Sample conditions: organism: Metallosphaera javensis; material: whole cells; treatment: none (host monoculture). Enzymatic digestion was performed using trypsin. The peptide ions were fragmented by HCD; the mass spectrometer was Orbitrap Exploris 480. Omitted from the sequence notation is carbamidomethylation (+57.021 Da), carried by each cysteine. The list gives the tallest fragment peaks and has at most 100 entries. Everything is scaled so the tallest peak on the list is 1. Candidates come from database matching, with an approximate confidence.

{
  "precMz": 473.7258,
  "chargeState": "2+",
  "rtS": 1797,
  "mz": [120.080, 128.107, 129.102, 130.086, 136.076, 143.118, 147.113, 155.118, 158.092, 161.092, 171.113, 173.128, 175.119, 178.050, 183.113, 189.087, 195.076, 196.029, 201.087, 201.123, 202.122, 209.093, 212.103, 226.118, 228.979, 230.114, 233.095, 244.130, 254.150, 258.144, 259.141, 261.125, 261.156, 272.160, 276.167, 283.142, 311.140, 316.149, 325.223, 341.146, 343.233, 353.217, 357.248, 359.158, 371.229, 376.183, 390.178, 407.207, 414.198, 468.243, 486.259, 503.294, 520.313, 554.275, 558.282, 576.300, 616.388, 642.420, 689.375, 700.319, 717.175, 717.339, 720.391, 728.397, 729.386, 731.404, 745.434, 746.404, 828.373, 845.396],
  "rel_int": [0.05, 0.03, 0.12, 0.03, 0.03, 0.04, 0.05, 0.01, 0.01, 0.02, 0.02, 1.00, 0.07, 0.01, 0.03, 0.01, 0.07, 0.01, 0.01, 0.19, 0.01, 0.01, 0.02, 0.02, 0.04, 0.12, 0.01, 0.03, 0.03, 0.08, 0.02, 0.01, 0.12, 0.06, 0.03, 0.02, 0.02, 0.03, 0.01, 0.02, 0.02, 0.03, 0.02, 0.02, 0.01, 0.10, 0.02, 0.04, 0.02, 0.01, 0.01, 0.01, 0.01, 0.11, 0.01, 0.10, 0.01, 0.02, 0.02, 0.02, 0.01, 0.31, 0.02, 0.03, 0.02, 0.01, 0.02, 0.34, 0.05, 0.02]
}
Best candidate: TQYFMTR (99%)
Mods: none; Theoretical neutral mass: 945.4378 Da; Matched intensity: 24%; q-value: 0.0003; Residues the ladder does not order: none
Annotation: 717.339 -> y(5), 230.114 -> b(2), 554.275 -> y(4), 175.119 -> y(1), 828.373 -> y(6)-NH3, 120.080 -> imm F, 407.207 -> y(3), 136.076 -> imm Y, 276.167 -> y(2), 259.141 -> y(2)-NH3, 414.198 -> y(6)-H2O^2, 212.103 -> b(2)-H2O, 390.178 -> y(3)-NH3, 845.396 -> y(6), 700.319 -> y(5)-NH3, 158.092 -> y(1)-NH3